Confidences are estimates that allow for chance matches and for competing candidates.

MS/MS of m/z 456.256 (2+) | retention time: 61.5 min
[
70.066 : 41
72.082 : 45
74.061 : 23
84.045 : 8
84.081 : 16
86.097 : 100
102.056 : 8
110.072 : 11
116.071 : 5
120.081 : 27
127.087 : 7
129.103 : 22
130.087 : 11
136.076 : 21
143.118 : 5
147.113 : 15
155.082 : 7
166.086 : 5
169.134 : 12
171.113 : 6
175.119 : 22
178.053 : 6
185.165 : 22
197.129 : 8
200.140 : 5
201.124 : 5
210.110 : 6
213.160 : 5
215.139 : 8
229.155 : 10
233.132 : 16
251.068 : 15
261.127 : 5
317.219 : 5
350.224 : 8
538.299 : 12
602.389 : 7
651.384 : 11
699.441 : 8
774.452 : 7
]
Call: M[+15.9949]LLTYVR
Assignment confidence: 35%
Could also be: none of these, 65%
Observed mass: 910.497 Da
Interpreted peaks:
imm. V 72.08
imm. T 74.06
imm. L/I 86.10
imm. Y 136.08
y1 175.12
b2-64 197.13
a2 233.13
b2 261.13
y4 538.30
y5 651.38

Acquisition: The sample: organism: Montipora capitata; material: coral tissue and skeletal matrix. The peptides come from proteins digested with trypsin. Spectra were acquired by HCD fragmentation; the instrument was Q Exactive.